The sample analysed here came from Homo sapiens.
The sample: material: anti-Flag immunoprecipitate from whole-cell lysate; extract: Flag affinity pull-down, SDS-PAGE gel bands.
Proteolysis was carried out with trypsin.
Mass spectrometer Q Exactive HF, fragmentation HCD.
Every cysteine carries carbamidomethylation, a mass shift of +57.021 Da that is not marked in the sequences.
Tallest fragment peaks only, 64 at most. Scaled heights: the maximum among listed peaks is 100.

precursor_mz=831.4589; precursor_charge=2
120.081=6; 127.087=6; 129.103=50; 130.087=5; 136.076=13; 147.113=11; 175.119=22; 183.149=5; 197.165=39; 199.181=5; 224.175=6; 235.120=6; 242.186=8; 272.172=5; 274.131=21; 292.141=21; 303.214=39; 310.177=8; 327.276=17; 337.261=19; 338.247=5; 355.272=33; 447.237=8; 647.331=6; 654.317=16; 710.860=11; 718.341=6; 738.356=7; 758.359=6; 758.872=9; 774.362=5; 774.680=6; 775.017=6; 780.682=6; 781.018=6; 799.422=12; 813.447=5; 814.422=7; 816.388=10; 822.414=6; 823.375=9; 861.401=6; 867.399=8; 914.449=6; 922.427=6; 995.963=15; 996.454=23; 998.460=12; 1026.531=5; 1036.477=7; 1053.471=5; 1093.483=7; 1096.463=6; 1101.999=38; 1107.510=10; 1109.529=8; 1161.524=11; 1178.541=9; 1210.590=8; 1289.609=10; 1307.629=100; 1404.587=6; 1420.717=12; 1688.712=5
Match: KIIPTLEEYQHYK
Confidence: strong
Elemental formula: C78H120N18O22; Error: +12.5 ppm; Share of listed intensity explained: 47%; Bonds covered: 10 of 12; Protein: Isoform 3 of Heterogeneous nuclear ribonucleoprotein K (HNRNPK, P61978-3); Position in protein: 103-115; Protein's organism: Homo sapiens; Precursor neutral mass: 1660.903 Da
Fragment annotation:
129.103,y1-H2O
130.087,y1-NH3
136.076,imm(Y)
147.113,y1
224.175,b2-H2O
242.186,b2
310.177,y2
327.276,a3
337.261,b3-H2O
338.247,b3-NH3
355.272,b3
447.237,y3
654.317,y10++
710.860,y11++
738.356,y5
867.399,y6
996.454,y7
1109.529,y8
1210.590,y9
1289.609,y10-H2O
1307.629,y10
1420.717,y11